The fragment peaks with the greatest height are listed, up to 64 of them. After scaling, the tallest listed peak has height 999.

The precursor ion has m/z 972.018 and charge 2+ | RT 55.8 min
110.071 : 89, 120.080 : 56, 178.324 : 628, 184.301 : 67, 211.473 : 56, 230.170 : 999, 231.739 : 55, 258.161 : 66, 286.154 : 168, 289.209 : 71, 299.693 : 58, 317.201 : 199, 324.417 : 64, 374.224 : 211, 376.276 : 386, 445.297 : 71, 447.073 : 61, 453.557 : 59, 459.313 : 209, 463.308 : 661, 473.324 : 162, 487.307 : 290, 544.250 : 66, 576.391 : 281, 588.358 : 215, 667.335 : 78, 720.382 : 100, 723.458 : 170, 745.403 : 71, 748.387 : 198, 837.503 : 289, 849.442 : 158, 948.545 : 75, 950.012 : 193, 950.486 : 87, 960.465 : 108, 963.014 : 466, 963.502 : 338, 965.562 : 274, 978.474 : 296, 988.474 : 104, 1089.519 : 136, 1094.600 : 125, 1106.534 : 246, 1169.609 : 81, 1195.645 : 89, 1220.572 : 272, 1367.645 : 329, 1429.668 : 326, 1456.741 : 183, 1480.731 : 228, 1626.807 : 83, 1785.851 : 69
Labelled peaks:
- 376.276: y1 +K(+229.16)
- 463.308: y2 +S
- 576.391: y3 +I
- 723.458: y4 +F
- 837.503: y5 +N
- 965.562: y6 +Q
- 1094.600: y7 +E
- 1195.645: y8 +T
- 1456.741: y10 +TC(+57.02)
- 317.201: b1 +(+229.16)-S
- 374.224: b2 +G
- 487.307: b3 +L
- 588.358: b4 +T
- 748.387: b5 +C(+57.02)
- 849.442: b6 +T
- 978.474: b7 +E
- 1106.534: b8 +Q
- 1220.572: b9 +N
- 1367.645: b10 +F
- 1480.731: b11 +I
- 445.297: y2-H2O
- 948.545: y6-NH3
- 960.465: b7-H2O
- 1089.519: b8-NH3
- 289.209: a1
- 459.313: a3
- 950.486: a7
- 963.014: prec-H2O++
- 963.502: prec-NH3++
- 120.080: imm F
- 230.170: whole tag
Match: (+229.16)-SGLTC(+57.02)TEQNFISK(+229.16) (near certain)
Modified residues: a TMT 6/10/11-plex tag on the N-terminus, carbamidomethylation on C5 and a TMT 6/10/11-plex tag on K13; Elemental formula: C78[13C]8H141N19[15N]2O27S; Theoretical neutral mass: 1942.0236 Da; Bonds covered: 12 of 12; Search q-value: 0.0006; Protein: S-formylglutathione hydrolase (ESD, P10768); Position in protein: 52-64; Protein's organism: Homo sapiens; Observed mass: 1942.021 Da; Peptide ends: one end was not made by the enzyme; Residues whose order the peaks leave open: none

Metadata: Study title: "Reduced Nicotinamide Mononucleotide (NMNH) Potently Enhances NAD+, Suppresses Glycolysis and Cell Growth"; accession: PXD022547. Derived from Homo sapiens. Conditions of this sample: material: cultured cells. Protein digestion was performed with trypsin. Fragmentation by HCD; spectra measured on Orbitrap Fusion Lumos.